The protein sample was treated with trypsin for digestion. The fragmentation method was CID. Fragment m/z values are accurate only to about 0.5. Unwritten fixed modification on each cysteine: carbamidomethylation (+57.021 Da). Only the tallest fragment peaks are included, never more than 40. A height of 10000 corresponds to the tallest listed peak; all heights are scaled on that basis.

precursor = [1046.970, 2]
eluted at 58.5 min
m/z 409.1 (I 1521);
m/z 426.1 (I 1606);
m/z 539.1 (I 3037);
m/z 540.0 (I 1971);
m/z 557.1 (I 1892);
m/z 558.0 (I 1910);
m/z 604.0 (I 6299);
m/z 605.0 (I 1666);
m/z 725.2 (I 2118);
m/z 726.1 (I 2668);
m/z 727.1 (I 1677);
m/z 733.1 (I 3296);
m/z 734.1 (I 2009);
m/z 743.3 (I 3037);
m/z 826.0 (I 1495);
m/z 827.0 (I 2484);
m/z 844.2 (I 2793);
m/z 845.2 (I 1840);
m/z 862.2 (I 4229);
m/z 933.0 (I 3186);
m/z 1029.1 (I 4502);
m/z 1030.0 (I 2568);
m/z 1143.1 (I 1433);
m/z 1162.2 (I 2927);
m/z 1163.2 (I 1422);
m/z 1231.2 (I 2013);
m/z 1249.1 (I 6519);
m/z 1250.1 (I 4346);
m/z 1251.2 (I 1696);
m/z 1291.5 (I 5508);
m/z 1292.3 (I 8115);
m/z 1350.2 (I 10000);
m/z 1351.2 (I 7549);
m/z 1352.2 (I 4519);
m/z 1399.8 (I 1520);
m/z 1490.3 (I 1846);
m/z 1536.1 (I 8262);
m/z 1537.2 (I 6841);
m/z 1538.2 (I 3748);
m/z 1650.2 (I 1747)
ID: DNLTLWTSDNAEEGGDDIK, likely; or DNLTLWTSDNAEDGGDEIK, long shot; or DNLTLWTSDNAEDAGDDIK, long shot
Measured neutral mass: 2091.925 Da
Ion assignments, taking the likeliest candidate: 426.1 is b4-H2O; 539.1 is b5-H2O; 557.1 is b5; 604.0 is y6; 605.0 is y6+i; 725.2 is b6-H2O; 726.1 is b6-NH3; 733.1 is y7; 734.1 is y7+i; 743.3 is b6; 826.0 is b7-H2O; 827.0 is b7-NH3; 844.2 is b7; 845.2 is b7+i; 862.2 is y8; 933.0 is y9; 1143.1 is b10-NH3; 1162.2 is y11; 1163.2 is y11+i; 1231.2 is b11; 1249.1 is y12; 1250.1 is y12+i; 1350.2 is y13; 1351.2 is y13+i; 1536.1 is y14; 1537.2 is y14+i